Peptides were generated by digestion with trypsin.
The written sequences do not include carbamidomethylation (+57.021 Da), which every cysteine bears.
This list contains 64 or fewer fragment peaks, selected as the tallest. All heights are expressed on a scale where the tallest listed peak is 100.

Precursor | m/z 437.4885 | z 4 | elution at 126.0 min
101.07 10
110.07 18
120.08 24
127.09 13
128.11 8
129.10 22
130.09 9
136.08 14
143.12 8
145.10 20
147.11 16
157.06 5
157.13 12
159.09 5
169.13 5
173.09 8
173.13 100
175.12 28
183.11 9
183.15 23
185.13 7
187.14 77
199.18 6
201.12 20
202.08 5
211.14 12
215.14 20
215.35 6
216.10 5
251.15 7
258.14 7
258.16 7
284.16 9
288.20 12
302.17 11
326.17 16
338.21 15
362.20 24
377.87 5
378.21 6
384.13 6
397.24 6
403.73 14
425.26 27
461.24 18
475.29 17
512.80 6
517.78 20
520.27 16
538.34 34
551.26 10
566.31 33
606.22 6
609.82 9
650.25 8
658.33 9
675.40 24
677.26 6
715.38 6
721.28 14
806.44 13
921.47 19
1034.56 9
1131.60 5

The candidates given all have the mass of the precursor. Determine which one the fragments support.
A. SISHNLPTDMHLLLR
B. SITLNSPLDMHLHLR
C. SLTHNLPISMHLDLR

B fits best.

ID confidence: almost certain, 99%
Explained peaks: H immonium 110.07, a2 173.13, y1 175.12, b2-H2O 183.11, int. PL-CO 183.15, int. IT-CO 187.14, b2 201.12, int. NS 202.08, int. PL 211.14, int. IT 215.14, int. HL 251.15, b3-H2O 284.16, y2 288.20, b3 302.17, int. PLD 326.17, y5^2 338.21, y9^3 377.87, y9^3 13C 378.21, int. DMH 384.13, b4-H2O 397.24, y6^2 403.73, y3 425.26, y7^2 461.24, y8^2 517.78, y4 538.34, y9^2 566.31, y10^2 609.82, y11-NH3^2 658.33, y5 675.40, y6 806.44, y7 921.47, y8 1034.56, y9 1131.60